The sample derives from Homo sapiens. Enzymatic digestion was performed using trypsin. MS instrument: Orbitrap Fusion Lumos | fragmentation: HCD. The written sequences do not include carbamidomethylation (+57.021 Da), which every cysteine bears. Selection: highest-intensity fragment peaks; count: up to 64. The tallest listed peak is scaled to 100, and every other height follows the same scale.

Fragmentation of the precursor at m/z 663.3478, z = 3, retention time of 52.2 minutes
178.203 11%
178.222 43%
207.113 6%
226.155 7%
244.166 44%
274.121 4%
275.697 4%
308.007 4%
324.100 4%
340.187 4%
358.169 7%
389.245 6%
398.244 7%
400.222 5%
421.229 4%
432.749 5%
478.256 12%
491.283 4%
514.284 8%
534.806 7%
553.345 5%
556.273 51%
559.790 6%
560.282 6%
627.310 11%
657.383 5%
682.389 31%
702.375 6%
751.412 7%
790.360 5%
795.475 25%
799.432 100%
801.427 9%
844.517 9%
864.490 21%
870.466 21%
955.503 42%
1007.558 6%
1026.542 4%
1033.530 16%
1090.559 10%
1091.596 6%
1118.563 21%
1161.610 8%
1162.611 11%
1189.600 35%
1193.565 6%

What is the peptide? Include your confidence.
VSRPLELCYAPTK[+114.0429]DPK - confident

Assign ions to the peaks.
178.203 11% unknown
178.222 43% unknown
207.113 6% unknown
226.155 7% y2-H2O
244.166 44% y2
274.121 4% int. LC
275.697 4% unknown
308.007 4% unknown
324.100 4% int. CY
340.187 4% int. PLE
358.169 7% int. K[+114.0429]D
389.245 6% unknown
398.244 7% b7(2+)
400.222 5% y6(2+)
421.229 4% unknown
432.749 5% unknown
478.256 12% b8(2+)
491.283 4% unknown
514.284 8% unknown
534.806 7% unknown
553.345 5% b5
556.273 51% int. PTK[+114.0429]D
559.790 6% b9(2+)
560.282 6% unknown
627.310 11% unknown
657.383 5% unknown
682.389 31% b6
702.375 6% y5
751.412 7% unknown
790.360 5% unknown
795.475 25% b7
799.432 100% y6
801.427 9% unknown
844.517 9% unknown
864.490 21% unknown
870.466 21% y7
955.503 42% b8
1007.558 6% unknown
1026.542 4% unknown
1033.530 16% y8
1090.559 10% unknown
1091.596 6% unknown
1118.563 21% b9
1161.610 8% a10
1162.611 11% a10 isotope
1189.600 35% b10
1193.565 6% y9

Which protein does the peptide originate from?
E3 ubiquitin-protein ligase RING1 (RING1, Q06587), residues 391 to 406.

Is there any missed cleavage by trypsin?
No missed cleavages.

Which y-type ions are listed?
y2, y5, y6, y7, y8 and y9.

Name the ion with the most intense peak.
At m/z 799.432 the ion is y6, which denotes the last 6 residues (PTKDPK), charge 1+.